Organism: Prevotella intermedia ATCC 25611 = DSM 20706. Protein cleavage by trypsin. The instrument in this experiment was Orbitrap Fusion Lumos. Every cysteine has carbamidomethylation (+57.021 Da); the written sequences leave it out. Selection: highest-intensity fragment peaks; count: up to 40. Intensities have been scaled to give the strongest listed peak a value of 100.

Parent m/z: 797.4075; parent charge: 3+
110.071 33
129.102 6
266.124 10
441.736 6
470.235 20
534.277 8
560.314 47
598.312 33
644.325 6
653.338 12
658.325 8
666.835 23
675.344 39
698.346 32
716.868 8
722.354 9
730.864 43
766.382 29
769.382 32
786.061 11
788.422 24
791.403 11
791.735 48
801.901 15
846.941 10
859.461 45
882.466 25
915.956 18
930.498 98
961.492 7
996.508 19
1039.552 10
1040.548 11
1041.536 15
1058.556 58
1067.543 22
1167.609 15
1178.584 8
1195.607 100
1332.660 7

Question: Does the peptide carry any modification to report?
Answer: No.

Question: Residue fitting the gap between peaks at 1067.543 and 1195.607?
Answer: A difference of 128.064 is observed; it matches glutamine (Q), residue mass 128.059.

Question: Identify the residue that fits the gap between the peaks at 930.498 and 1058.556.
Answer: Gap of 128.058 observed, consistent with residue mass 128.059 for glutamine (Q).

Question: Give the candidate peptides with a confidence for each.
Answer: RTPDLDAINAQHQAALDALNSR
Certainty: 0.99

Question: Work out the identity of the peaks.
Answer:
| m/z | ion |
|---|---|
| 110.071 | immonium H |
| 266.124 | int QH |
| 441.736 | b8^2 |
| 470.235 | b4 |
| 534.277 | b10^2 |
| 560.314 | y5 |
| 598.312 | b11^2 |
| 653.338 | y12-18^2 |
| 666.835 | b12^2 |
| 675.344 | y6 |
| 698.346 | b6 |
| 722.354 | b13-17^2 |
| 730.864 | b13^2 |
| 766.382 | b14^2 |
| 769.382 | b7 |
| 788.422 | y7 |
| 791.403 | p-18^3 |
| 791.735 | p-17^3 |
| 801.901 | b15^2 |
| 846.941 | y16^2 |
| 859.461 | y8 |
| 882.466 | b8 |
| 915.956 | b17^2 |
| 930.498 | y9 |
| 996.508 | b9 |
| 1039.552 | a10 |
| 1040.548 | y10-18 |
| 1041.536 | y10-17 |
| 1058.556 | y10 |
| 1067.543 | b10 |
| 1167.609 | a11 |
| 1178.584 | b11-17 |
| 1195.607 | b11 |
| 1332.660 | b12 |

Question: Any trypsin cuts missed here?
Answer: Yes, 1: after R1.